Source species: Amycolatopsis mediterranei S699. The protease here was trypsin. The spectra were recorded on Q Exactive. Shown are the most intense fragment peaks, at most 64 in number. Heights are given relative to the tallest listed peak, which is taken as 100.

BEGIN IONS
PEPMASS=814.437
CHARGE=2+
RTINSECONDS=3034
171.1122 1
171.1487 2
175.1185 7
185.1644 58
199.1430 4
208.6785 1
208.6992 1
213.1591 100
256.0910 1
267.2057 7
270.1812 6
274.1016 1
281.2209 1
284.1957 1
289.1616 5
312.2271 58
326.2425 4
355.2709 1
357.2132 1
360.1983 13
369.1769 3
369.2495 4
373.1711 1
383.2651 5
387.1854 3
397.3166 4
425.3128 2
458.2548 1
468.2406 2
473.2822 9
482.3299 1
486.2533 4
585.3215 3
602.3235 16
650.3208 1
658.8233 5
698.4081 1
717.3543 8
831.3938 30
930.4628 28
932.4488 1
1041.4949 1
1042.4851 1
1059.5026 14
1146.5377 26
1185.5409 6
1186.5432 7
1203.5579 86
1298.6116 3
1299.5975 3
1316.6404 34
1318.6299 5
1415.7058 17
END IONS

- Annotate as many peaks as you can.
  213.1591 [b2], 1203.5579 [y11], 185.1644 [a2], 312.2271 [b3], 1316.6404 [y12], 831.3938 [y7], 930.4628 [y8], 1146.5377 [y10], 1415.7058 [y13], 602.3235 [y5], 1059.5026 [y9], 360.1983 [y3], 473.2822 [y4], 717.3543 [y6], 1186.5432 [y11-H2O M+1], 175.1185 [y1], 1185.5409 [y11-H2O], 270.1812 [internal VLG], 658.8233 [y12²⁺], 289.1616 [y2], 397.3166 [a4], 369.2495 [internal VVLG], 199.1430 [internal VV], 387.1854 [internal LGSE], 425.3128 [b4], 171.1487 [internal VV-CO], 698.4081 [b7], 357.2132 [internal VLGS], 1041.4949 [y9-H2O], 171.1122 [internal LG], 274.1016 [internal GSE], 1042.4851 [y9-NH3], 373.1711 [internal GSEV], 482.3299 [b5], 256.0910 [internal GSE-H2O]

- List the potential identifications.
  IVVLGSEVNDEIANR - 0.99

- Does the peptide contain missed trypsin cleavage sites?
  Zero missed sites.

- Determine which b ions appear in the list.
  b2, b3, b4, b5 and b7.

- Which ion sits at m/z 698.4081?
  The peak at m/z 698.4081 is the ion b7, which here means the first 7 residues (IVVLGSE), charge 1+.